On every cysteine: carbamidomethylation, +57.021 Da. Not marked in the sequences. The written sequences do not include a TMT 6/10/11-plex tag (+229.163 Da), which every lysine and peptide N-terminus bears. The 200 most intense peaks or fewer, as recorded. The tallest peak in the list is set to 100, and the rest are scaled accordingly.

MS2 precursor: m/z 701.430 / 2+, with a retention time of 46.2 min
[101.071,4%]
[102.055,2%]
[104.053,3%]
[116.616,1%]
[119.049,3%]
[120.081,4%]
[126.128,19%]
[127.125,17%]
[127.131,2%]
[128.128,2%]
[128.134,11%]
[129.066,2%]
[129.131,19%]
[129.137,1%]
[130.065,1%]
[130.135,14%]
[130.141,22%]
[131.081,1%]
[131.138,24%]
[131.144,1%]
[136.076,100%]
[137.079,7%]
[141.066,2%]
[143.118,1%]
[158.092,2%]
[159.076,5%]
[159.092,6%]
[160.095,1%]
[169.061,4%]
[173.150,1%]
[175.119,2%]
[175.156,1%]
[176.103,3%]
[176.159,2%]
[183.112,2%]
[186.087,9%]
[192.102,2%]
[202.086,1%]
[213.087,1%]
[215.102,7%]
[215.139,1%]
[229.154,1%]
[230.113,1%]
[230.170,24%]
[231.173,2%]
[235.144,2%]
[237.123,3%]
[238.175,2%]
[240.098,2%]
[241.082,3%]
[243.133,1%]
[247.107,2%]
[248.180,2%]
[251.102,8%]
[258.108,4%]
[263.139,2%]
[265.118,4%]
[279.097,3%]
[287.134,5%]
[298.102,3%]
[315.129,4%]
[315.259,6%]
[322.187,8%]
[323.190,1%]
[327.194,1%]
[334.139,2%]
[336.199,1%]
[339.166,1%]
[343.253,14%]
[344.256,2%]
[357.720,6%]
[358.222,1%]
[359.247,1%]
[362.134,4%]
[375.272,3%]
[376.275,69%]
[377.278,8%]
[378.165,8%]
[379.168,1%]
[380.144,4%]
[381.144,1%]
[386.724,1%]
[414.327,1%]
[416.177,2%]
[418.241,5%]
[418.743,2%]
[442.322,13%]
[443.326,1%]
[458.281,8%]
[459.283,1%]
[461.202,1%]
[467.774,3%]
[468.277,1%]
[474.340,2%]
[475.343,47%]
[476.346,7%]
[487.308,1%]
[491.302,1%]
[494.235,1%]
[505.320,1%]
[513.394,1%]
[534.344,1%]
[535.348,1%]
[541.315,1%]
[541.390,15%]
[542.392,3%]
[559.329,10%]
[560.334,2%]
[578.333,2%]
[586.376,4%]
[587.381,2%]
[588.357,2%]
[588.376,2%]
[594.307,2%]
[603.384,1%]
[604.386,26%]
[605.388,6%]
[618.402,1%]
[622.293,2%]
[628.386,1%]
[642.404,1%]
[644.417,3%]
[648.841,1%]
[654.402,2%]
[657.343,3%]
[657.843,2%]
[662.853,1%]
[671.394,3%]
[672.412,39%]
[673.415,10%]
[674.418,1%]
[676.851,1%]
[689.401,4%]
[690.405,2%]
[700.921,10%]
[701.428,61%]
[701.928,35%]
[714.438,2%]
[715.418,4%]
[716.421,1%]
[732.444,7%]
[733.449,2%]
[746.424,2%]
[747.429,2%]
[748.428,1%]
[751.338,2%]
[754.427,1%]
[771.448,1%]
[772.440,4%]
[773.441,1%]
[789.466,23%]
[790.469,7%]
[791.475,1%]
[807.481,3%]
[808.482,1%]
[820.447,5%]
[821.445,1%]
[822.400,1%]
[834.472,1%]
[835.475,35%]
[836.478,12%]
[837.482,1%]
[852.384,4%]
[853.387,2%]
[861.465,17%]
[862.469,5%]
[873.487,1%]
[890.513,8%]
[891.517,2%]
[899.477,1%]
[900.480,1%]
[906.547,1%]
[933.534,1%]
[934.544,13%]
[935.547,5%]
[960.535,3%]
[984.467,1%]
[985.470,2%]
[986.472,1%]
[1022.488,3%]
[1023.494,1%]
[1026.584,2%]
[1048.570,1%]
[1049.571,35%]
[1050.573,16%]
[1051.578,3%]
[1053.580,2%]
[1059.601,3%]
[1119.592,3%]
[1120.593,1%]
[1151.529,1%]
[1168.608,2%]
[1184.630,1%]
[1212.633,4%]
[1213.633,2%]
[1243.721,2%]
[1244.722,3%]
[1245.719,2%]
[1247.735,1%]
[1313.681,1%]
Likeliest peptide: IVVPWSDK, high
Formula: C61[13C]8H110N12[15N]2O16; Protein: ABC transporter permease (DQK91_08005, A0A6P1ZH78); Residues: 252-259; Species: Oceanidesulfovibrio marinus; Measured neutral mass: 1400.845 Da
Explained peaks: 376.275: y1, 491.302: y2, 578.333: y3, 861.465: y5, 960.535: y6, 1059.601: y7, 343.253: b1, 442.322: b2, 541.390: b3, 1026.584: b7, 359.247: y1-NH3, 315.259: a1, 414.327: a2, 513.394: a3, 701.428: p++, 159.092: immonium W, 230.170: cleaved tag, 126.128: reporter, 127.125: reporter, 127.131: reporter, 128.128: reporter, 128.134: reporter, 129.131: reporter, 129.137: reporter, 130.135: reporter, 130.141: reporter, 131.138: reporter, 131.144: reporter, 160.095: immonium W 13C, 231.173: cleaved tag 13C, 344.256: b1 13C, 377.278: y1 13C, 443.326: b2 13C, 542.392: b3 13C, 701.928: p++ 13C, 862.469: y5 13C
Apparently also in the isolation window: LDTLYVDYTGQEVK (3+), giving 458.281: b2, 475.343: y2, 559.329: b3, 604.386: y3, 672.412: b4, 732.444: y4, 789.466: y5, 835.475: b5, 890.513: y6, 934.544: b6, 1049.571: b7, 1053.580: y7, 1168.608: y8, 1212.633: b8, 1313.681: b9

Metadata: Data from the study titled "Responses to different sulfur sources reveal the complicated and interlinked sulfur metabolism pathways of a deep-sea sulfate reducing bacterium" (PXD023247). The biological source of the sample is Oceanidesulfovibrio marinus. Sample conditions: run type: fraction series; strain: CS1; material: cells. Digestion was done with trypsin. The mass spectrometer used was Q Exactive Plus, with HCD as the fragmentation method.